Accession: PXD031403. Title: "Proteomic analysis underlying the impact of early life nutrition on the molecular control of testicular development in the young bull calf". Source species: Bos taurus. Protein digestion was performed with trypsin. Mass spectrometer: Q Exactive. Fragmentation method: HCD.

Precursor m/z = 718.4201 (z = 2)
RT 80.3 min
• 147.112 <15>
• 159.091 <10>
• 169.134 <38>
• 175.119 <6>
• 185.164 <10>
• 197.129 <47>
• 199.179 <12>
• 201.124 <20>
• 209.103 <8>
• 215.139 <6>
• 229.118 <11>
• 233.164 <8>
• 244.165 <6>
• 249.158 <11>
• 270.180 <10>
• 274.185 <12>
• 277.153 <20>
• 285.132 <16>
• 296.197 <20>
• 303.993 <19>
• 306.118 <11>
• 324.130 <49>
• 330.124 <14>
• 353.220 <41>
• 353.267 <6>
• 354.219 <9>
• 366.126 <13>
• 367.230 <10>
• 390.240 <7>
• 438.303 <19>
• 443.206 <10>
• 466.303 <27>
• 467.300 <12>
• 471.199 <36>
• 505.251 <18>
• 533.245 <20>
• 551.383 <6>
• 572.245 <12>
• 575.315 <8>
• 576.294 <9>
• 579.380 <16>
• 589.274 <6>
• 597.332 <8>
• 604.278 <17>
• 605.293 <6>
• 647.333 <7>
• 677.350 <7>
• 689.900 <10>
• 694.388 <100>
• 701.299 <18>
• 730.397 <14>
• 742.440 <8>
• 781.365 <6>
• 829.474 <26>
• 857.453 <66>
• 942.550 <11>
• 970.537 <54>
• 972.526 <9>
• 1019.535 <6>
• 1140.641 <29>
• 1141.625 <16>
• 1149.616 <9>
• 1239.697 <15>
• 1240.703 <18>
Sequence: PVVGIIYPPPEVR (confidence 99%)
Modified residues: none
Formula: C69H110N16O17
Theoretical neutral mass: 1434.8235 Da
Backbone bonds with an ion: 9 of 12
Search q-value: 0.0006
From protein: Splicing factor 3A subunit 1 (SF3A1, A2VDN6)
Location: 38-50
Protein's organism: Bos taurus
Measured neutral mass: 1434.826 Da
Annotated peaks:
• 147.112 <15> <none>
• 159.091 <10> <none>
• 169.134 <38> <a2>
• 175.119 <6> <y1>
• 185.164 <10> <none>
• 197.129 <47> <b2>
• 199.179 <12> <none>
• 201.124 <20> <int(EV-CO)>
• 209.103 <8> <none>
• 215.139 <6> <none>
• 229.118 <11> <int(EV)>
• 233.164 <8> <none>
• 244.165 <6> <none>
• 249.158 <11> <int(IY-CO)>
• 270.180 <10> <int(VGI)>
• 274.185 <12> <y2>
• 277.153 <20> <int(IY)>
• 285.132 <16> <none>
• 296.197 <20> <b3>
• 303.993 <19> <none>
• 306.118 <11> <none>
• 324.130 <49> <none>
• 330.124 <14> <none>
• 353.220 <41> <b4>
• 353.267 <6> <none>
• 354.219 <9> <none>
• 366.126 <13> <none>
• 367.230 <10> <none>
• 390.240 <7> <int(IIY)>
• 438.303 <19> <none>
• 443.206 <10> <none>
• 466.303 <27> <b5>
• 467.300 <12> <none>
• 471.199 <36> <none>
• 505.251 <18> <none>
• 533.245 <20> <none>
• 551.383 <6> <none>
• 572.245 <12> <none>
• 575.315 <8> <none>
• 576.294 <9> <none>
• 579.380 <16> <b6>
• 589.274 <6> <none>
• 597.332 <8> <y5>
• 604.278 <17> <none>
• 605.293 <6> <none>
• 647.333 <7> <none>
• 677.350 <7> <none>
• 689.900 <10> <none>
• 694.388 <100> <y6>
• 701.299 <18> <none>
• 730.397 <14> <none>
• 742.440 <8> <b7>
• 781.365 <6> <none>
• 829.474 <26> <none>
• 857.453 <66> <y7>
• 942.550 <11> <none>
• 970.537 <54> <y8>
• 972.526 <9> <none>
• 1019.535 <6> <none>
• 1140.641 <29> <y10>
• 1141.625 <16> <none>
• 1149.616 <9> <none>
• 1239.697 <15> <y11>
• 1240.703 <18> <y11 iso1>